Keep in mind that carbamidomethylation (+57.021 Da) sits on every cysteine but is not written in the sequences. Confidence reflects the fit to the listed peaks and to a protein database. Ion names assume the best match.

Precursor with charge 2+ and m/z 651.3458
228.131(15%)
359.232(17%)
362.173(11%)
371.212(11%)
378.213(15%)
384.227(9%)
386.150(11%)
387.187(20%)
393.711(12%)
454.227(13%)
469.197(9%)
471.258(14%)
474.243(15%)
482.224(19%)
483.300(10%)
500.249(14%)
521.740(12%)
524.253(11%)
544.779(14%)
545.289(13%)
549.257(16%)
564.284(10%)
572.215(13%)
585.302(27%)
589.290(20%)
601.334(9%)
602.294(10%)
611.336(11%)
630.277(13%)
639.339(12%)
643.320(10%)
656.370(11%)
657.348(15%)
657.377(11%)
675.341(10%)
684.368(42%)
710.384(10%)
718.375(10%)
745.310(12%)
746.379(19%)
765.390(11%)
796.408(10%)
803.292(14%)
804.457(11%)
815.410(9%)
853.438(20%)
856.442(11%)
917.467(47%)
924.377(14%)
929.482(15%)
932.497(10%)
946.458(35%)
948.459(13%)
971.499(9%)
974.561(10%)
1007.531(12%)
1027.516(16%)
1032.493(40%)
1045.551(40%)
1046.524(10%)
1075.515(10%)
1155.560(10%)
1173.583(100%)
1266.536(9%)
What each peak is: no ion series assigned
Top hit: no peptide assigned
Observed mass: 1300.677 Da

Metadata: The sample originates from Flavobacterium johnsoniae. Proteolysis: trypsin. Source instrument: timsTOF Pro.